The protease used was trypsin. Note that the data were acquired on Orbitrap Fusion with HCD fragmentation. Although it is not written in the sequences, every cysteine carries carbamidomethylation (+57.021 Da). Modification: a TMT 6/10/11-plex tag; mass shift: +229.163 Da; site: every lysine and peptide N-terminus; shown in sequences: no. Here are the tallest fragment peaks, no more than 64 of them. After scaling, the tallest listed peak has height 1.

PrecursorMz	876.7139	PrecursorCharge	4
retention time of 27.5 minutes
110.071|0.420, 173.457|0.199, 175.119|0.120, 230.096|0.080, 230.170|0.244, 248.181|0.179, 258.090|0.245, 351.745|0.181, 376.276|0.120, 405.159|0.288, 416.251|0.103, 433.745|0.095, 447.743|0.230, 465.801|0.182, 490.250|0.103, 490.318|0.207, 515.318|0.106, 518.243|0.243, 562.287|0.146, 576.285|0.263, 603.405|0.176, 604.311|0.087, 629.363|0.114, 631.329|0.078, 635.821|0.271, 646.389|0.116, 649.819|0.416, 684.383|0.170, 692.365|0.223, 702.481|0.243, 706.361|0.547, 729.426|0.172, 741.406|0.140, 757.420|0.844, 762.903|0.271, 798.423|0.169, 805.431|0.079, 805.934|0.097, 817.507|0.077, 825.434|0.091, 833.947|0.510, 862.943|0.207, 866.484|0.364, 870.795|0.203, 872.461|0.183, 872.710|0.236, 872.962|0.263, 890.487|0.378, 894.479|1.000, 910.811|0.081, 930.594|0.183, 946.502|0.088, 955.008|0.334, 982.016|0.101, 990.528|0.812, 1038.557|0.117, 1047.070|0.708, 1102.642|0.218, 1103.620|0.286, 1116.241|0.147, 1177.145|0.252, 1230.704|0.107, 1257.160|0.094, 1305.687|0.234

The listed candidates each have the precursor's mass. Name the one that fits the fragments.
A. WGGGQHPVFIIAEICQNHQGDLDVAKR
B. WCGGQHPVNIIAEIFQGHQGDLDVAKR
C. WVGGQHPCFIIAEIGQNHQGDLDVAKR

C - WVGGQHPCFIIAEIGQNHQGDLDVAKR.

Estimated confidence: firm, 99%
What each peak is: 175.12 y1, 702.48 y4, 351.75 y4^2, 817.51 y5, 930.59 y6, 465.80 y6^2, 1102.64 y8, 1230.70 y9, 684.38 y10^2, 741.41 y11^2, 805.43 y12^2, 833.95 y13^2, 890.49 y14^2, 955.01 y15^2, 990.53 y16^2, 1047.07 y17^2, 1103.62 y18^2, 1177.15 y19^2, 1257.16 y20^2, 1305.69 y21^2, 870.80 y21^3, 416.25 b1, 515.32 b2, 629.36 b4, 757.42 b5, 894.48 b6, 447.74 b6^2, 576.29 b8^2, 649.82 b9^2, 706.36 b10^2, 762.90 b11^2, 798.42 b12^2, 862.94 b13^2, 825.43 y13-NH3^2, 946.50 y15-NH3^2, 982.02 y16-NH3^2, 1038.56 y17-NH3^2, 729.43 a5, 866.48 a6, 872.46 prec-NH3^4, 230.10 int PC-CO, 258.09 int PC, 405.16 int PCF, 518.24 int PCFI, 631.33 int PCFII, 110.07 H immonium, 230.17 cleaved tag, 805.93 y12^2 iso1, 872.71 prec-NH3^4 iso1, 872.96 prec-NH3^4 iso2